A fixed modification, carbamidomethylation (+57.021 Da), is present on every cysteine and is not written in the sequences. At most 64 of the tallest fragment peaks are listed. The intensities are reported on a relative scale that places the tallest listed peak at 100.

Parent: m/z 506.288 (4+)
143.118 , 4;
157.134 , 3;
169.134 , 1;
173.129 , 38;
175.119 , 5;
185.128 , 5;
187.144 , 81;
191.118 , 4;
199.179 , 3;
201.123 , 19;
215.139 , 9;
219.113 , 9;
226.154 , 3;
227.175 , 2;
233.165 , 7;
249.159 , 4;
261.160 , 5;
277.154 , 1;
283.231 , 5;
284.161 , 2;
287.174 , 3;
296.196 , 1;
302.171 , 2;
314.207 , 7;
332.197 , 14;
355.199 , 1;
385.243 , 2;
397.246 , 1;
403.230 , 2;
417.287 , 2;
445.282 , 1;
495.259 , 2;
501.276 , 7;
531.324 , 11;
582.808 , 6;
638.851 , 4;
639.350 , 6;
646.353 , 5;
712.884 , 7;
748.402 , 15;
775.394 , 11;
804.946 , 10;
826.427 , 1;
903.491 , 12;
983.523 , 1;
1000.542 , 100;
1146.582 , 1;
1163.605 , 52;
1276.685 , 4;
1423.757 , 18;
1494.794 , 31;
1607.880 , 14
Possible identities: {"TISLIAFIYPKEDKVER": "firm, 99%"}
Modifications: none
Molecular formula: C94H152N22O27
Theoretical neutral mass: 2021.1197 Da
Share of listed intensity explained: 88%
Bonds covered: 14 of 16
Order taken from the database: T1-I2, V15-E16
Explained peaks: 157.134 -> int IA-CO, 173.129 -> int IS-CO, 175.119 -> y_1, 185.128 -> int IA, 187.144 -> a_2, 191.118 -> int AF-CO, 199.179 -> int LI-CO, 201.123 -> int IS, 215.139 -> b_2, 219.113 -> int AF, 226.154 -> int PK, 227.175 -> int LI, 233.165 -> int FI-CO, 249.159 -> int IY-CO, 261.160 -> int FI, 277.154 -> int IY, 284.161 -> b_3-H2O, 296.196 -> int ISL-H2O, 302.171 -> b_3, 314.207 -> int ISL, 332.197 -> int IAF, 355.199 -> int PKE, 385.243 -> int SLIA, 397.246 -> b_4-H2O, 403.230 -> y_3, 445.282 -> int LIAF, 495.259 -> int AFIY, 531.324 -> y_4, 638.851 -> y_10++, 646.353 -> y_5, 775.394 -> y_6, 903.491 -> y_7, 983.523 -> y_8-NH3, 1000.542 -> y_8, 1146.582 -> y_9-NH3, 1163.605 -> y_9, 1276.685 -> y_10, 1423.757 -> y_11, 1494.794 -> y_12, 1607.880 -> y_13

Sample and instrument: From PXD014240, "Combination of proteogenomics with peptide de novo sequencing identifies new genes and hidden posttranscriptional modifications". The sample comes from Sordaria macrospora. Conditions of this sample: strain: R19027 (wild type); genotype: wild type; genome: PRJNA391581; material: mycelium; time: 7 days; medium: BMM liquid medium; method: trypsin digestion, pH 8. The peptides come from proteins digested with trypsin.